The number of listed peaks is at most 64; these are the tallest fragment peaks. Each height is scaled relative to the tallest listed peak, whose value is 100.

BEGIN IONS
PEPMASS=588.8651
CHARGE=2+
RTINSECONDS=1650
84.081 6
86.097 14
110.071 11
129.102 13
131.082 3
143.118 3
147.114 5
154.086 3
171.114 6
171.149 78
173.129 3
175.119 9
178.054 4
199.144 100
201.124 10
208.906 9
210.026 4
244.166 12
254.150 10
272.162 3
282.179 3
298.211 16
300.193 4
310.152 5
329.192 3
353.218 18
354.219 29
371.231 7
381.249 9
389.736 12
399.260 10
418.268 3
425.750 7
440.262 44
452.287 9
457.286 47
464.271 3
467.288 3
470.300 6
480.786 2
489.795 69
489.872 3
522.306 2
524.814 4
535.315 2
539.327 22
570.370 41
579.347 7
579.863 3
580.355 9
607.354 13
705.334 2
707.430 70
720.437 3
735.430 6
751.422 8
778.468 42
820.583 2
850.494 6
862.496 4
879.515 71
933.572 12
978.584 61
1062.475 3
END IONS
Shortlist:
* VVVTAHLGRPK: 99%
Mods: none
Molecular formula: C53H93N17O13
Calculated monoisotopic mass: 1175.7139 Da
Precursor error: +1.5 ppm
Intensity explained: 89%
Protein match: Phosphoglycerate kinase (pgk, A0A9R0NVD3)
Protein positions: 57-67
Protein's organism: Amycolatopsis mediterranei
Residues the ladder does not order: G8-R9
Identified fragments: 84.081 immonium K-NH3, 86.097 immonium L/I, 110.071 immonium H, 129.102 y1-H2O, 143.118 internal LG-CO, 147.114 y1, 171.114 internal LG, 171.149 a2, 173.129 internal VT-CO, 199.144 b2, 201.124 internal VT, 244.166 y2, 254.150 internal VTA-H2O, 272.162 internal VTA, 282.179 internal VVT-H2O, 298.211 b3, 300.193 internal VVT, 310.152 internal TAH, 354.219 y6^2, 371.231 internal VVTA, 381.249 b4-H2O, 389.736 y7^2, 399.260 b4, 440.262 y8^2, 452.287 b5-H2O, 457.286 y4, 464.271 internal HLGR, 467.288 b9^2, 470.300 b5, 480.786 y9-H2O^2, 489.795 y9^2, 539.327 y10^2, 570.370 y5, 579.863 precursor-H2O^2, 580.355 precursor-NH3^2, 607.354 b6, 707.430 y6, 720.437 b7, 778.468 y7, 862.496 y8-NH3, 879.515 y8, 933.572 b9, 978.584 y9

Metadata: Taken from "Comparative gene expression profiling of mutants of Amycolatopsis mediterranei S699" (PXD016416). The sample derives from Amycolatopsis mediterranei S699. The sample: material: cells. Proteins were proteolysed with trypsin. Data acquired on Q Exactive.